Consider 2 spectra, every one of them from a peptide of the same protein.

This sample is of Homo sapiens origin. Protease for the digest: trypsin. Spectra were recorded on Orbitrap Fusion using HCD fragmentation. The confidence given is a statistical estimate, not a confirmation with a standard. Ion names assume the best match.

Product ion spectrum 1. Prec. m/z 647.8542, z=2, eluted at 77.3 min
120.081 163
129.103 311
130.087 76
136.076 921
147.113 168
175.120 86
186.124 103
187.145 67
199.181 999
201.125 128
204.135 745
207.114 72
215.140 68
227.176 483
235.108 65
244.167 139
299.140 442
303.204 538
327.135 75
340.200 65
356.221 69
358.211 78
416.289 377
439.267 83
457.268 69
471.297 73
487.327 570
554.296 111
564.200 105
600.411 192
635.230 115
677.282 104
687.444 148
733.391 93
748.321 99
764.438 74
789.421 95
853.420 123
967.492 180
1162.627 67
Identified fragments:
| m/z | ion |
|---|---|
| 147.113 | y(1) |
| 204.135 | y(2) |
| 303.204 | y(3) |
| 416.289 | y(4) |
| 487.327 | y(5) |
| 600.411 | y(6) |
| 687.444 | y(7) |
| 227.176 | b(2) |
| 356.221 | b(3) |
| 457.268 | b(4) |
| 129.103 | y(1)-H2O |
| 130.087 | y(1)-NH3 |
| 186.124 | y(2)-H2O |
| 677.282 | b(6)-H2O |
| 199.181 | a(2) |
| 201.125 | internal SI |
Putative peptide: LLETC(triox)SIALVGK, good

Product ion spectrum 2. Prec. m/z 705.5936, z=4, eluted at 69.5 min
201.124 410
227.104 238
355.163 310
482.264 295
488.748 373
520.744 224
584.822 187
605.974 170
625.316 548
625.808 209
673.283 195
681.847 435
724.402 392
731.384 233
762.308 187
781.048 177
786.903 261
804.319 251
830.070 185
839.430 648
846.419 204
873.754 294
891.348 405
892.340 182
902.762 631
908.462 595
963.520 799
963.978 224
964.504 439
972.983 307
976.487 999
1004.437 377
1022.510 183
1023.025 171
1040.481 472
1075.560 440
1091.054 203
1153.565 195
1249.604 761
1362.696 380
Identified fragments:
| m/z | ion |
|---|---|
| 724.402 | y(6) |
| 839.430 | y(7) |
| 976.487 | y(8) |
| 488.748 | y(8) 2+ |
| 1075.560 | y(9) |
| 1249.604 | y(10) |
| 625.316 | y(10) 2+ |
| 1362.696 | y(11) |
| 681.847 | y(11) 2+ |
| 731.384 | y(12) 2+ |
| 908.462 | y(15) 2+ |
| 605.974 | y(15) 3+ |
| 972.983 | y(16) 2+ |
| 1022.510 | y(17) 2+ |
| 1091.054 | y(18) 2+ |
| 781.048 | y(19) 3+ |
| 830.070 | y(20) 3+ |
| 873.754 | y(21) 3+ |
| 902.762 | y(22) 3+ |
| 201.124 | b(2) |
| 1004.437 | b(8) |
| 786.903 | y(13)-NH3 2+ |
| 963.978 | y(16)-H2O 2+ |
| 227.104 | internal EP |
| 355.163 | internal PEQ |
Putative peptide: ISMFC(cam)HVEPEQVIC(pam)VHDVSSIYR, good

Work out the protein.
CTP synthase 1 (CTPS1, P17812).

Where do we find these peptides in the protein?
ISMFCHVEPEQVICVHDVSSIYR (230-252), LLETCSIALVGK (295-306).

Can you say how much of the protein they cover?
6% of the protein: 35 of 591 residues.